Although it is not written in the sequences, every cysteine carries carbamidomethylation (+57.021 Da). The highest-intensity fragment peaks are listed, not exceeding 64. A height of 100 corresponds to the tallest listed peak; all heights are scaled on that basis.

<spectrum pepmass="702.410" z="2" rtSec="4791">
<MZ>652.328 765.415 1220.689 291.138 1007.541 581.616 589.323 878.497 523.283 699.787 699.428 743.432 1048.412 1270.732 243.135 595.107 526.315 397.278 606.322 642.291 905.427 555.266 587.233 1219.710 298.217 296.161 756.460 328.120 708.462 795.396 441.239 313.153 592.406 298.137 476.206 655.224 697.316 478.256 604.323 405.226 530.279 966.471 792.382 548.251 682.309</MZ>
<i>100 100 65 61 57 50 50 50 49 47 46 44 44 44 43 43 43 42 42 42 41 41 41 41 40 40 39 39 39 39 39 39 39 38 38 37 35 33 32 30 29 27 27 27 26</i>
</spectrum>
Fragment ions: 652.328 y6, 765.415 y7, 1007.541 y9, 878.497 y8, 523.283 y5, 526.315 b5, 397.278 b4, 1219.710 y11, 298.217 b3
Top candidate: AILVELLEAFASK - almost certain, 99%
Modifications: none | Calculated mass: 1402.8072 Da | Precursor neutral mass: 1402.805 Da | Stretches of unproven order: A1-I2, A9-K13

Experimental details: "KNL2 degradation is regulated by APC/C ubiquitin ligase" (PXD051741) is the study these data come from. Organism of origin: Arabidopsis thaliana. Experimental condition: extract: IgG bead affinity purification, in-gel tryptic digest. enzyme=trypsin. The mass spectrometer used for acquisition was maXis.